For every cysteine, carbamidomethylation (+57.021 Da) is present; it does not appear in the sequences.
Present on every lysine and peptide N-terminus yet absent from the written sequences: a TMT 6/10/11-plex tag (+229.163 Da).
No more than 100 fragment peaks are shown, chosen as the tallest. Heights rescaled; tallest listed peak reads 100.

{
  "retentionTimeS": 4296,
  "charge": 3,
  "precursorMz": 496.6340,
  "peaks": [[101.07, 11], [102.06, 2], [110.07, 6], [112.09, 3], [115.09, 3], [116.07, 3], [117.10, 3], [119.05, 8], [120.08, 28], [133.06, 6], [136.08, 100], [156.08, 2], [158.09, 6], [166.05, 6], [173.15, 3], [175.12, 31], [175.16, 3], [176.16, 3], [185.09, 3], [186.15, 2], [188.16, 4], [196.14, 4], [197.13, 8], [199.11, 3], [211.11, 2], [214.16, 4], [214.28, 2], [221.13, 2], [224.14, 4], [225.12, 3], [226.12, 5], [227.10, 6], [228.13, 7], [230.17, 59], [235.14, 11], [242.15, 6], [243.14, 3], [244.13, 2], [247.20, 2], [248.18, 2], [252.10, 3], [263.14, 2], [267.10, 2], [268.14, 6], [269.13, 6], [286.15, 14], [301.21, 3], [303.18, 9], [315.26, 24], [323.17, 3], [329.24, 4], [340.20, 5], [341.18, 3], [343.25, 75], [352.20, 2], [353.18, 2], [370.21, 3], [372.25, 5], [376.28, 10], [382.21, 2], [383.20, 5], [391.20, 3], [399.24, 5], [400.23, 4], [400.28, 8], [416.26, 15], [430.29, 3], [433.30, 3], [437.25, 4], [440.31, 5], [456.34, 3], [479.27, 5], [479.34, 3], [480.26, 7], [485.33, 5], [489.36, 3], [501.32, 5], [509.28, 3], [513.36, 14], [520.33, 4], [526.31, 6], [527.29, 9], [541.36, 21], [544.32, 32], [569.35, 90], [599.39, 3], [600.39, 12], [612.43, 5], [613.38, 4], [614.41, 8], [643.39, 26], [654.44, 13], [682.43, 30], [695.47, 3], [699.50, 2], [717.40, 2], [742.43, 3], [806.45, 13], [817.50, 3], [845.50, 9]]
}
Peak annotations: 101.07 is imm. Q, 102.06 is imm. E, 112.09 is imm. R-NH3, 136.08 is imm. Y, 158.09 is y1-NH3, 175.12 is y1, 199.11 is internal-PE-CO, 214.16 is internal-QL-CO, 227.10 is internal-PE, 228.13 is internal-VQ, 230.17 is tag ion, 235.14 is internal-YV-CO, 242.15 is internal-QL, 263.14 is internal-YV, 286.15 is y2-NH3, 303.18 is y2, 315.26 is a1, 343.25 is b1, 370.21 is internal-QLQ, 391.20 is internal-YVQ, 399.24 is y3-NH3, 416.26 is y3, 440.31 is b2, 526.31 is y4-H2O, 527.29 is y4-NH3, 541.36 is a3, 544.32 is y4, 569.35 is b3, 643.39 is y5, 654.44 is a4, 682.43 is b4, 806.45 is y6, 817.50 is a5, 845.50 is b5
Call: LPEIYVQLQR
Conf.: secure
Not ruled out: none in contention
Mods: only the fixed ones; Formula: C66[13C]4H115N16[15N]O18; Calculated monoisotopic mass: 1486.8711 Da; Bonds covered: 9 of 9; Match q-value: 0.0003; Observed mass: 1486.880 Da; Order taken from the database: none

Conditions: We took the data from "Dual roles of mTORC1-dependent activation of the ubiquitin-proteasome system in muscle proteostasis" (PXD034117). Taxonomy: Mus musculus. Experimental condition: material: skeletal muscle. The protein sample was treated with trypsin for digestion. The measurements were made on Q Exactive HF.